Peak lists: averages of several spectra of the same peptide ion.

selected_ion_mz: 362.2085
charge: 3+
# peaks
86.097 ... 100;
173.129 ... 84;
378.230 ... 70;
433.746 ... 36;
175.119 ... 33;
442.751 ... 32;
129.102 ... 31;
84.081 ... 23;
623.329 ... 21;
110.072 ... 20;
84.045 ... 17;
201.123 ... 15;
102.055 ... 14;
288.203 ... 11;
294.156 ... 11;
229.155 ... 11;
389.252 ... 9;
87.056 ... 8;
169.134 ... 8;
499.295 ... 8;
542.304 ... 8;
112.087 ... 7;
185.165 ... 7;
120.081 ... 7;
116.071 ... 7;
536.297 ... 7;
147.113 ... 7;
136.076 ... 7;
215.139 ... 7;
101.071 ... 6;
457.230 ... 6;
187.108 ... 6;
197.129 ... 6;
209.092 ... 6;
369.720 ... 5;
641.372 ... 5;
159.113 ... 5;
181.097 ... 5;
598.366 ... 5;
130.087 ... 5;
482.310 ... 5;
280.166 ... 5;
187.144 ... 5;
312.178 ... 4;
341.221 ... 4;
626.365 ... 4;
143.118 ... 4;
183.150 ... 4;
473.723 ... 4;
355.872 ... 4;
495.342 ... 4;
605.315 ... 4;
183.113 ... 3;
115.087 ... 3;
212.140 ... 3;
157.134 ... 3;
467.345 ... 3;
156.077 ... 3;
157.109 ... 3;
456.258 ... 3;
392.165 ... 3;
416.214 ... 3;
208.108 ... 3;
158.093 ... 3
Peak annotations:
y1 +R	175.12
y4++ +VRE	280.17
y6++ +PV	378.23
y7++ +E	442.75
y8++ +L	499.30
b2 +SL	201.12
y1-H2O	157.11
y1-NH3	158.09
y4-NH3	542.30
y5-NH3	641.37
y6-NH3++	369.72
y7-H2O++	433.75
b2-H2O	183.11
a2	173.13
internal PV-CO	169.13
internal PV	197.13
imm E-H2O	84.05
imm L/I	86.10
imm E	102.06
imm R-NH3	112.09
Proposed peptide: SLEPVVRER
Certainty: very strong, 99%
Not ruled out: none in contention
Formula: C46H81N15O15
Calculated mass: 1083.6037 Da
From protein: Endoribonuclease YicC (yicC, P23839)
Organism: Escherichia coli

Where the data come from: The origin of the sample is Escherichia coli. The fragmentation method was HCD.